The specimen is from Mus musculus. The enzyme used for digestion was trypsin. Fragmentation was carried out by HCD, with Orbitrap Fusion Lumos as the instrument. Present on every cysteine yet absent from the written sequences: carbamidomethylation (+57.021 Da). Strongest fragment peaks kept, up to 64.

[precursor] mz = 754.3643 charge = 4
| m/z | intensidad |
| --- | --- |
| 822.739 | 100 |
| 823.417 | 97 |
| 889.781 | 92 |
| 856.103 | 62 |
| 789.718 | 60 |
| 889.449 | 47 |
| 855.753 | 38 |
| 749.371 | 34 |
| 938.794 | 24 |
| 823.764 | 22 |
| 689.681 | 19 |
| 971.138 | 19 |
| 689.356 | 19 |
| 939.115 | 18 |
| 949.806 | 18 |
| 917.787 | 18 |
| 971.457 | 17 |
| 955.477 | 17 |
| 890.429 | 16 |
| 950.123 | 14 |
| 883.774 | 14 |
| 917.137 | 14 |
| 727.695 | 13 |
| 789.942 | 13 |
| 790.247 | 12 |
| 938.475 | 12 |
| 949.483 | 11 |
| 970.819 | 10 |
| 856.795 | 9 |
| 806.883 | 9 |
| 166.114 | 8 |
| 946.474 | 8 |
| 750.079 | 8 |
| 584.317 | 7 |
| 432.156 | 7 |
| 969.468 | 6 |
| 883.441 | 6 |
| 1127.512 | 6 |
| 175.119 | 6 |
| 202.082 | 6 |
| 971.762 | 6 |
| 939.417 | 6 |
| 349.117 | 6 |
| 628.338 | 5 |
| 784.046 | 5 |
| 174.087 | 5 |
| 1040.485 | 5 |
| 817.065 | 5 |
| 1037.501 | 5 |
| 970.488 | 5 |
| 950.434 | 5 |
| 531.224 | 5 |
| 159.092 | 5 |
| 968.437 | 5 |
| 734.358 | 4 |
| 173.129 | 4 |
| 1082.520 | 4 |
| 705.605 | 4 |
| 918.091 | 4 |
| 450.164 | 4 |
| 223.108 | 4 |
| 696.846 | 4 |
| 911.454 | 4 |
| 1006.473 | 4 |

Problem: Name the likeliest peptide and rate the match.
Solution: NSM[Oxidation]TVVWDRPTVDGGSEINGYFLERR
Assignment confidence: very high
Lower-ranked matches: none in contention

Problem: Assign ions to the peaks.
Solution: 159.092: W immonium; 166.114: y2^2+; 174.087: a2; 175.119: y1; 202.082: b2; 349.117: b3; 432.156: b4-H2O; 450.164: b4; 531.224: b5-H2O; 584.317: y9^2+; 689.356: y18^3+; 727.695: y19^3+; 749.371: y13^2+; 789.718: y20^3+; 806.883: y14^2+; 822.739: y21^3+; 855.753: y22^3+; 889.449: y23^3+; 889.781: y23^3+ 13C; 938.475: y24^3+; 946.474: y17-H2O^2+; 955.477: y17^2+; 1037.501: y8-NH3; 1082.520: y19-NH3^2+

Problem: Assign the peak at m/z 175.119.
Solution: m/z 175.119: y1, the last residue (R), charge 1+.